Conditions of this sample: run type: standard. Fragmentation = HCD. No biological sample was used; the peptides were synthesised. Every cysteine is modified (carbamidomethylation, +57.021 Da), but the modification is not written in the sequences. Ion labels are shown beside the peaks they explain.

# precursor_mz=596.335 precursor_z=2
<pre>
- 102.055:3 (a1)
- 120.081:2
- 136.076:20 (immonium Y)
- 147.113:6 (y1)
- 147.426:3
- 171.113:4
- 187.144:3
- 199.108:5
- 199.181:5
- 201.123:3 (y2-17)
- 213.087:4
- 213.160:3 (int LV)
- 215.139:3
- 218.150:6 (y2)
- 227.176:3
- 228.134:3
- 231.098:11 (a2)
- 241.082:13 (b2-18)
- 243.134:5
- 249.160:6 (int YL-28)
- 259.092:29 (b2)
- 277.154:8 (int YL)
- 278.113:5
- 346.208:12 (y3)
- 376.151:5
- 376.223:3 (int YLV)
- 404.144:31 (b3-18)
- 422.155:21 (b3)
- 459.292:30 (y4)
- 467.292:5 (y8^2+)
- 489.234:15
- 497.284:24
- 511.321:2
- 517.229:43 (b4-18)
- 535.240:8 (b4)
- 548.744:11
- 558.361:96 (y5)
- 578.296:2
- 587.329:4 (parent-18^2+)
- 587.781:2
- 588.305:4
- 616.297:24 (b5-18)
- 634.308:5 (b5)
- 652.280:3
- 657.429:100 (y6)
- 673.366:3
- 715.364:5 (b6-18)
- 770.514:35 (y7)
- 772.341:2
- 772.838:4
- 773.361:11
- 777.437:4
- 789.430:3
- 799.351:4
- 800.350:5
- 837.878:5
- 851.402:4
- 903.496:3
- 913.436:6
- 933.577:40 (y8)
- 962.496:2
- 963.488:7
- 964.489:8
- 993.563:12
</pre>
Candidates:
1. EEYLVVIQAK, firm, 99%
Modifications: none
Calculated mass: 1190.6547 Da
Share of listed intensity explained: 74%
Measured neutral mass: 1190.655 Da
Order not fixed by the main ion series: none